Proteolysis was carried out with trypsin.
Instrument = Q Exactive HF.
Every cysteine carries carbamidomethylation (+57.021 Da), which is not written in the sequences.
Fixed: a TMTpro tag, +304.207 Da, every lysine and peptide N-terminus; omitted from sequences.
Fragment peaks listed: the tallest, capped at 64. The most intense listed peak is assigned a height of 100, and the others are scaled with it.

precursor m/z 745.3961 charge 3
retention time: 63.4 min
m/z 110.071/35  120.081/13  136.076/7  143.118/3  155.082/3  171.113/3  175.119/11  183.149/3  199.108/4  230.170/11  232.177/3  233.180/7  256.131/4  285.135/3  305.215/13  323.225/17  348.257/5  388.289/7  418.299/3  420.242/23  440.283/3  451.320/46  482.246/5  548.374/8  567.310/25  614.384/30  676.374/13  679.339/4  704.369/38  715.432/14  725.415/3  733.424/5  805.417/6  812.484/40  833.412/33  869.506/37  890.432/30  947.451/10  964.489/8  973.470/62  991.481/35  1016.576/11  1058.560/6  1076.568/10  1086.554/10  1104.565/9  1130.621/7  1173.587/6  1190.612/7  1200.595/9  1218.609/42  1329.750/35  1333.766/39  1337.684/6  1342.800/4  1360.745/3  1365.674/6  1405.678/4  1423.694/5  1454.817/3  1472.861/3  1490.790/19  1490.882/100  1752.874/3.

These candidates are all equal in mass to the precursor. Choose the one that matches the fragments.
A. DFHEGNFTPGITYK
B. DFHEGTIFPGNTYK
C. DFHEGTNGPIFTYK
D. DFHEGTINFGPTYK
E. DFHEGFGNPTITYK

DFHEGTINFGPTYK, choice D. Match counts for b and y ions: 8 for A, 11 for B, 9 for C, 16 for D and 8 for E.

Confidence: near certain
Fragment ions: immonium H at 110.071 | immonium F at 120.081 | immonium Y at 136.076 | int GP at 155.082 | int PT-CO at 171.113 | int PT at 199.108 | int GPT at 256.131 | int FH at 285.135 | cleaved tag at 305.215 | b1 at 420.242 | y1 at 451.320 | b2 at 567.310 | y2 at 614.384 | a3 at 676.374 | b3 at 704.369 | y3 at 715.432 | a4 at 805.417 | y4 at 812.484 | b4 at 833.412 | y5 at 869.506 | b5 at 890.432 | b6-H2O at 973.470 | b6 at 991.481 | y6 at 1016.576 | a7 at 1076.568 | b7-H2O at 1086.554 | b7 at 1104.565 | y7 at 1130.621 | a8 at 1190.612 | b8-H2O at 1200.595 | b8 at 1218.609 | a9 at 1337.684 | b9 at 1365.674 | b10-NH3 at 1405.678